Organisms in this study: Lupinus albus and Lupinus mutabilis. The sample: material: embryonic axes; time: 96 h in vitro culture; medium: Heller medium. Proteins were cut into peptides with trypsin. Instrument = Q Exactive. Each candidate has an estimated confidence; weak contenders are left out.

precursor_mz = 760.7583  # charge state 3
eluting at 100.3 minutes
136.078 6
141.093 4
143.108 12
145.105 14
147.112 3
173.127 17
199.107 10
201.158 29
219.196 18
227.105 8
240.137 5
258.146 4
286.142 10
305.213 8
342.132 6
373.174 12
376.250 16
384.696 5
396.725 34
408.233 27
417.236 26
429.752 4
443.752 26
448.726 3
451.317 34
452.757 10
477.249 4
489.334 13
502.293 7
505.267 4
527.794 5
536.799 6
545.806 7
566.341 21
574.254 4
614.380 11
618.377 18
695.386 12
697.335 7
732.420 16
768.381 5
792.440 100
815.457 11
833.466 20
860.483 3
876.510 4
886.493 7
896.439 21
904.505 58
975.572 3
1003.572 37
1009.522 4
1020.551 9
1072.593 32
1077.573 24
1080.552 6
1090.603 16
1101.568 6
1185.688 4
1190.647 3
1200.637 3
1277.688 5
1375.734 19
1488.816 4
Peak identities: [(258.15, "internal-AVS"), (286.14, "internal-IGD"), (305.21, "intact tag"), (342.13, "internal-PED"), (373.17, "internal-SIGD"), (376.25, "b(1)"), (396.73, "y(4)²⁺"), (451.32, "y(1)"), (489.33, "b(2)"), (566.34, "y(2)"), (618.38, "b(3)"), (695.39, "y(3)"), (732.42, "b(4)"), (792.44, "y(4)"), (815.46, "b(5)-H2O"), (833.47, "b(5)"), (876.51, "a(6)"), (886.49, "b(6)-H2O"), (904.51, "b(6)"), (975.57, "a(7)"), (1003.57, "b(7)"), (1020.55, "y(6)"), (1072.59, "b(8)-H2O"), (1077.57, "y(7)"), (1090.60, "b(8)"), (1185.69, "b(9)-H2O"), (1190.65, "y(8)"), (1277.69, "y(9)"), (1375.73, "b(11)"), (1488.82, "b(12)")]
Top hit: (itraq8)-ALENTAVSIGDLPEDK(itraq8), 0.75
Observed mass: 2279.253 Da